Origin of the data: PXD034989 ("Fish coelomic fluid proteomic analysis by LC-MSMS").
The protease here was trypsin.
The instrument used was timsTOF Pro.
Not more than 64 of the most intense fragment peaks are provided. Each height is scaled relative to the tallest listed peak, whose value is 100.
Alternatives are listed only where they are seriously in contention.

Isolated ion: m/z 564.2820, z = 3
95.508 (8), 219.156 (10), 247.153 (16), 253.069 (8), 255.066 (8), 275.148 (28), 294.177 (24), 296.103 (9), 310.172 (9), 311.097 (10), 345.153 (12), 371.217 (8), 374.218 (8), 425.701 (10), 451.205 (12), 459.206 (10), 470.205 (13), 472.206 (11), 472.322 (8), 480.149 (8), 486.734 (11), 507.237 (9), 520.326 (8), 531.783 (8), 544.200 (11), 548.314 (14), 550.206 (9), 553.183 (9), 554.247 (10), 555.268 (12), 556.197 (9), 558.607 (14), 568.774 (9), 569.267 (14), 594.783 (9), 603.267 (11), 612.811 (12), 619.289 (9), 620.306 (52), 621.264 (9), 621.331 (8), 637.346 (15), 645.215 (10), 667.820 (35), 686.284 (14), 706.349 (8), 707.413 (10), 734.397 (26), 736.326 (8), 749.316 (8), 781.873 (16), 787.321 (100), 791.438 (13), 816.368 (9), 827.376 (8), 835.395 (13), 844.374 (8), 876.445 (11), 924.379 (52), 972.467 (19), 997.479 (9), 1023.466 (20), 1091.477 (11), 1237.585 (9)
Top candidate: IDKPTLVHWMC[Carbamidomethyl]YK
Confidence: 99%
Modified residues: carbamidomethylation on C11
Precursor mass error: -7.6 ppm
Residues the ladder does not order: I1-K3, W9-M10, Y12-K13
Annotated peaks:
787.321	y5+
924.379	y6+
667.820	y10++
734.397	internal PTLVHW
1023.466	y7+
558.607	precursor-NH3+++
548.314	internal PTLVH
470.205	y3+
619.289	y9++
310.172	y2+
1237.585	y9+
568.774	y8++